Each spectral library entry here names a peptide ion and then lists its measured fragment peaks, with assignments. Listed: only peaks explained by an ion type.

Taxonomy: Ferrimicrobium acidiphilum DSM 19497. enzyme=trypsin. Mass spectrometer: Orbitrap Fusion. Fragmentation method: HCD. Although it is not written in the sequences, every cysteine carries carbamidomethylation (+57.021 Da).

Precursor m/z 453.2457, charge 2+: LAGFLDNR
120.08,8% = immonium F / 157.13,42% = a2+ / 175.12,8% = y1+ / 177.10,7% = internal-GF-CO / 185.13,23% = b2+ / 205.10,2% = internal-GF /
242.15,9% = b3+ / 272.14,5% = y2-NH3+ / 276.13,3% = internal-AGF / 289.16,41% = y2+ / 387.16,2% = y3-NH3+ / 404.19,10% = y3+ /
517.27,24% = y4+ / 704.34,3% = y6-NH3+ / 721.36,100% = y6+ / 792.40,54% = y7+
Estimated probability: 99%

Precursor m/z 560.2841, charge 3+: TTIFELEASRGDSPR
175.11,10% = a2+ / 185.09,7% = b2-H2O+ / 203.10,12% = b2+ / 215.14,16% = internal-TI / 243.13,10% = internal-EL / 298.18,6% = b3-H2O+ /
359.21,9% = y3+ / 423.21,4% = y8++ / 487.74,5% = y9++ / 544.28,10% = y10++ / 599.80,4% = y11-H2O++ / 608.80,21% = y11++ /
682.34,100% = y12++ / 738.88,62% = y13++ / 789.41,9% = y14++
Estimated probability: 99%

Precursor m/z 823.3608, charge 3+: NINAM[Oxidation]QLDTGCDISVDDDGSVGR
200.14,8% = a2+ / 228.13,8% = b2+ / 232.14,5% = y2+ / 331.21,4% = y3+ / 333.08,6% = internal-GCD / 342.18,5% = b3+ /
389.15,4% = internal-CDI / 413.22,7% = b4+ / 434.13,9% = internal-DTGC / 475.26,9% = y5+ / 560.25,8% = b5+ / 590.29,13% = y6+ /
688.31,12% = b6+ / 705.32,16% = y7+ / 784.36,7% = b7-NH3+ / 801.39,17% = b7+ / 820.34,80% = y8+ / 916.42,14% = b8+ /
919.41,37% = y9+ / 988.44,5% = y10-H2O+ / 1006.44,100% = y10+ / 1017.47,11% = b9+ / 1119.53,10% = y11+ / 1217.49,4% = b11-NH3+ /
1234.55,13% = y12+ / 1349.55,23% = b12+ / 1532.63,4% = b14-NH3+
Estimated probability: 99%

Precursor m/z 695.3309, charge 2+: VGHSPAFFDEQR
225.10,12% = internal-HS / 294.16,20% = b3+ / 381.19,28% = b4+ / 548.76,7% = y9++ / 608.28,15% = b11++ / 617.29,23% = y10++ /
645.80,12% = y11++ / 686.33,44% = prec-H2O++ / 686.82,23% = prec-NH3++ / 841.40,9% = y6+ / 912.42,63% = y7+ / 1009.48,100% = y8+ /
1096.50,38% = y9+
Estimated probability: 99%